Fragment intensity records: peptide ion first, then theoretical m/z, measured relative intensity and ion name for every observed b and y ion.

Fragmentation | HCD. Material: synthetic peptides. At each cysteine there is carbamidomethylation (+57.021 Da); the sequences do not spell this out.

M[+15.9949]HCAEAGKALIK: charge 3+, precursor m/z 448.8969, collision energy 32
- 147.113 100 [y1]
- 444.318 60 [y4]
- 285.102 56 [b2]
- 629.434 54 [y6]
- 645.212 52 [b5]
- 350.739 51 [y7^2+]
- 486.705 48 [b9^2+]
- 516.169 48 [b4]
- 530.795 47 [y10^2+]
- 700.472 46 [y7]
- 445.132 43 [b3]
- 543.247 33 [b10^2+]
- 260.197 33 [y2]
- 599.324 28 [y11^2+]
- 315.221 23 [y6^2+]
- 716.249 18 [b6]
- 773.271 18 [b7]
- 373.281 18 [y3]
- 829.514 17 [y8]
- 572.413 14 [y5]
- 451.186 14 [b8^2+]
- 323.110 10 [b5^2+]
- 286.710 8 [y5^2+]
- 450.779 8 [y9^2+]
- 900.551 8 [y9]
- 901.365 7 [b8]
- 1085.487 4 [b10]
- 415.261 4 [y8^2+]
- 1060.582 3 [y10]
- 258.588 3 [b4^2+]
- 223.070 2 [b3^2+]
- 358.628 2 [b6^2+]
- 972.403 2 [b9]
- 222.663 1 [y4^2+]

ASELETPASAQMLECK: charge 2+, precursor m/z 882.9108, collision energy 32
- 1134.528 100 [y10]
- 1235.576 34 [y11]
- 288.119 30 [b3]
- 307.143 21 [y2]
- 966.438 17 [y8]
- 680.311 17 [y5]
- 1364.618 14 [y12]
- 549.270 14 [y4]
- 401.203 12 [b4]
- 879.406 10 [y7]
- 436.186 10 [y3]
- 567.768 10 [y10^2+]
- 1037.475 9 [y9]
- 808.369 9 [y6]
- 159.076 8 [b2]
- 530.246 5 [b5]
- 631.293 5 [b6]
- 618.292 3 [y11^2+]
- 1477.703 3 [y13]
- 147.113 3 [y1]
- 957.452 1 [b10]
- 886.415 1 [b9]
- 728.346 1 [b7]

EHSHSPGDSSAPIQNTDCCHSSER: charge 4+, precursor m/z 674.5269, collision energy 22
- 675.284 100 [b6]
- 802.333 49 [y13^2+]
- 535.224 38 [y13^3+]
- 546.721 18 [b11^2+]
- 1092.434 7 [b11]
- 558.904 6 [y14^3+]
- 706.625 5 [y19^3+]
- 837.852 5 [y14^2+]
- 697.265 5 [y11^2+]
- 511.202 5 [b10^2+]
- 467.686 4 [b9^2+]
- 753.807 3 [y12^2+]
- 633.235 3 [y10^2+]
- 424.170 3 [b8^2+]
- 881.368 2 [y15^2+]
- 578.232 2 [b5]
- 595.247 2 [b12^2+]
- 715.818 2 [b14^2+]
- 587.914 2 [y15^3+]
- 924.884 2 [y16^2+]
- 735.636 1 [y20^3+]
- 468.177 1 [y7^2+]
- 810.333 1 [y22^3+]
- 651.789 1 [b13^2+]
- 267.109 1 [b2]

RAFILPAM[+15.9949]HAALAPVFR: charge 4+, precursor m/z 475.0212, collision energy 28
- 488.298 100 [b4]
- 648.848 81 [y12^2+]
- 518.309 41 [y4]
- 598.324 30 [b11^2+]
- 259.658 25 [y4^2+]
- 601.382 20 [b5]
- 375.214 17 [b3]
- 773.467 13 [y7]
- 654.866 13 [b12^2+]
- 562.805 11 [b10^2+]
- 589.346 11 [y5]
- 844.504 10 [y8]
- 702.430 9 [y6]
- 421.256 9 [y3]
- 322.187 8 [y2]
- 564.803 7 [y10^2+]
- 981.563 6 [y9]
- 432.901 5 [y12^3+]
- 600.321 5 [y11^2+]
- 491.285 5 [y9^2+]
- 527.287 4 [b9^2+]
- 690.384 4 [b13^2+]
- 175.119 4 [y1]
- 705.390 2 [y13^2+]
- 295.176 2 [y5^2+]
- 916.507 1 [b8]
- 301.195 1 [b5^2+]
- 228.146 1 [b2]
- 769.472 1 [b7]
- 1128.598 1 [y10]

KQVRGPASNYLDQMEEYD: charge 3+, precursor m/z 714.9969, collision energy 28
- 923.941 100 [b16^2+]
- 729.378 53 [b13^2+]
- 859.420 50 [b15^2+]
- 297.108 47 [y2]
- 794.899 38 [b14^2+]
- 665.349 20 [b12^2+]
- 607.836 17 [b11^2+]
- 134.045 15 [y1]
- 1007.944 12 [y17^2+]
- 551.294 11 [b10^2+]
- 1005.473 7 [b17^2+]
- 426.151 3 [y3]
- 1214.664 2 [b11]
- 938.517 2 [b9]
- 257.161 1 [b2]
- 469.762 1 [b9^2+]

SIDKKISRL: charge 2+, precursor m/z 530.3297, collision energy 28
- 616.414 100 [y5]
- 132.102 93 [y1]
- 859.536 93 [y7]
- 430.272 91 [y7^2+]
- 488.319 73 [y4]
- 372.758 73 [y6^2+]
- 464.782 57 [b8^2+]
- 685.424 55 [b6]
- 201.123 48 [b2]
- 744.509 30 [y6]
- 375.235 25 [y3]
- 316.150 22 [b3]
- 572.340 14 [b5]

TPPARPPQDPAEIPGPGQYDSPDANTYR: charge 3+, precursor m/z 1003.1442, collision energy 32
- 819.363 100 [y15^2+]
- 960.490 36 [b9]
- 1257.622 35 [b12]
- 1637.719 29 [y15]
- 923.422 29 [y8]
- 1370.706 28 [b13]
- 629.315 23 [b12^2+]
- 742.326 22 [y13^2+]
- 624.310 22 [y5]
- 836.390 17 [y7]
- 1201.512 15 [y10]
- 1038.449 14 [y9]
- 523.299 13 [b5]
- 199.108 13 [b2]
- 685.857 9 [b13^2+]
- 1540.666 6 [y14]
- 770.837 6 [y14^2+]
- 564.793 6 [b11^2+]
- 1483.645 5 [y13]
- 875.905 5 [y16^2+]
- 175.119 4 [y1]
- 1386.592 4 [y12]
- 1524.781 4 [b15]
- 529.275 4 [b10^2+]
- 1329.571 3 [y11]
- 553.273 3 [y4]
- 1405.162 3 [y26^2+]
- 338.182 3 [y2]
- 439.230 3 [y3]
- 845.463 3 [b8]
- 480.749 2 [b9^2+]
- 1128.580 2 [b11]
- 739.337 2 [y6]
- 1243.067 1 [y23^2+]
- 903.960 1 [b18^2+]
- 296.160 1 [b3]